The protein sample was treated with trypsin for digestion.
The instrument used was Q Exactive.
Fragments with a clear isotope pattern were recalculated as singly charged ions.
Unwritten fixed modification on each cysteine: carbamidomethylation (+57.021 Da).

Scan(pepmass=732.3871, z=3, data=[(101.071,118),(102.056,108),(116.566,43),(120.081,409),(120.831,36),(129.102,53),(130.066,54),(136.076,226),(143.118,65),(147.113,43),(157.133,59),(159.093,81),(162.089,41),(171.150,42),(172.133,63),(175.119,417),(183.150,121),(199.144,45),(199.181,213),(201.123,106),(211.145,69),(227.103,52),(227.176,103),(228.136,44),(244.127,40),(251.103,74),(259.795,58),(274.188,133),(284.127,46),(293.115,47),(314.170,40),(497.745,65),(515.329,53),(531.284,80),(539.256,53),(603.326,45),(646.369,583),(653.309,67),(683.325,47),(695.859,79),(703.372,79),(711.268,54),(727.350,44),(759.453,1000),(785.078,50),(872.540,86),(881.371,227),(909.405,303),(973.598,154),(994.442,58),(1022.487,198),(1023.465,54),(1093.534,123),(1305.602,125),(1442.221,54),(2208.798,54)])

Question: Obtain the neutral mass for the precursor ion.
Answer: It comes to 2194.139 Da, via (m/z − 1.00728) × 3.

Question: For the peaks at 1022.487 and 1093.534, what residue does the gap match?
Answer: Gap of 71.047 observed, consistent with residue mass 71.037 for alanine (A).

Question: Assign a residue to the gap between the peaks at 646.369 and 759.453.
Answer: The observed gap, 113.084, agrees with the residue mass of leucine or isoleucine (L/I), 113.084.

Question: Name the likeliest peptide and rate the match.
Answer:
  VVTGHNADDLAETILMNILR (prob. 99%)

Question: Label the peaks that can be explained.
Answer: y1 = 175.12; y4 = 515.33; y5 = 646.37; y6 = 759.45; y7 = 872.54; y8 = 973.60; b2 = 199.14; b9 = 909.41; b10 = 1022.49; b11 = 1093.53; b13-H2O = 1305.60; b13-H2O^2+ = 653.31; a2 = 171.15; internal-IL-CO = 199.18; internal-VT = 201.12; internal-IL = 227.18; internal-NI = 228.14; internal-LAE = 314.17; Imm-E = 102.06